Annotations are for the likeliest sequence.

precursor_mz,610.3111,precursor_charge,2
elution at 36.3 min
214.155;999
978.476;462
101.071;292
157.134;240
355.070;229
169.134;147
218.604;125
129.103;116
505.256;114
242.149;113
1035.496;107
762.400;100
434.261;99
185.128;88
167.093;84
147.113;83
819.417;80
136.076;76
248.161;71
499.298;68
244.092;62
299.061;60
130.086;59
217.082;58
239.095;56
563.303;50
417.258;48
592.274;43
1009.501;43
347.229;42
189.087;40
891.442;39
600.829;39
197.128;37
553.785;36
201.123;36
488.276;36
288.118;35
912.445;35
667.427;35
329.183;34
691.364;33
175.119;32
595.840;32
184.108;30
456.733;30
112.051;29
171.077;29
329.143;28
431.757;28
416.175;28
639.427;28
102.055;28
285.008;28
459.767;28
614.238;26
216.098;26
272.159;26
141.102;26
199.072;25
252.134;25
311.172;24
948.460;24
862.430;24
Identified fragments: 101.071 a1, 102.055 imm(E), 129.103 y1-H2O, 130.086 y1-NH3, 147.113 y1, 189.087 int SE-CO, 199.072 int SE-H2O, 201.123 int IS, 214.155 a2, 217.082 int SE, 242.149 b2, 248.161 y2, 288.118 int SEA, 311.172 b3-H2O, 329.143 int EAQ, 329.183 b3, 347.229 y3, 416.175 int SEAQ, 434.261 y4, 563.303 y5, 691.364 y6, 762.400 y7, 891.442 y8, 978.476 y9
Possible sequences:
  (+57.02)-AISEAQESVTK 70%
Observed mass: 1218.608 Da

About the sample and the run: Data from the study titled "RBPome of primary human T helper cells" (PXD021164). The specimen is from Homo sapiens. Digest: trypsin. Acquisition details: instrument Q Exactive HF, fragmentation HCD.